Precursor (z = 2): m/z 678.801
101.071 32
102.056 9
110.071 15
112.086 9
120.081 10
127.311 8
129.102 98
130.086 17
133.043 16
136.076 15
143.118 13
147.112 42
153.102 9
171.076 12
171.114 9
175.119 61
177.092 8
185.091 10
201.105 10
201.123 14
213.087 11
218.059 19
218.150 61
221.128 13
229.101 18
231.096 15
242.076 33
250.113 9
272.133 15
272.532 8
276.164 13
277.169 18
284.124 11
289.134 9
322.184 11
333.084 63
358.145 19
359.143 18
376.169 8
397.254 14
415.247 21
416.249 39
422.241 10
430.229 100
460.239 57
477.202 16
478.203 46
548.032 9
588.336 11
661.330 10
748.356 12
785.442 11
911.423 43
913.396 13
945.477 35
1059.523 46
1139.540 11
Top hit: GC[Carbamidomethyl]DLYC[Carbamidomethyl]KPSEK (99%)
Calculated mass: 1355.5850 Da
Share of listed intensity explained: 32%
Protein match: EGF-like domain-containing protein (MEDL_35513, A0A8S3SZQ0)
Residues: 431-441
Taxon: Mytilus edulis
Measured neutral mass: 1355.587 Da
Residues the ladder does not order: G1-C2, P8-E10
Peak identities:
129.10 → y(1)-H2O+
333.08 → b(3)+
460.24 → y(4)+
911.42 → y(7)+
147.11 → y(1)+
218.06 → b(2)+
130.09 → y(1)-NH3+
133.04 → C(cam) immonium
136.08 → Y immonium
748.36 → y(6)+
1139.54 → y(9)+
588.34 → y(5)+
102.06 → E immonium

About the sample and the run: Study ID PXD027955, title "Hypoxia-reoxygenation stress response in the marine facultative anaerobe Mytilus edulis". Derived from Mytilus edulis. The study tests how isolated mitochondria of the blue mussel respond to acute hypoxia-reoxygenation stress (10 min anoxia then 15 min reoxygenation) compared with normoxic controls. Enriched mitochondrial phosphoproteins were analysed by label-free LC-MS/MS in five biological replicates per condition. Recorded for this sample: material: digestive gland mitochondria; extract: phosphoprotein enrichment; treatment: normoxic control. Proteins were subjected to digestion with trypsin. The mass spectrometer was Q Exactive.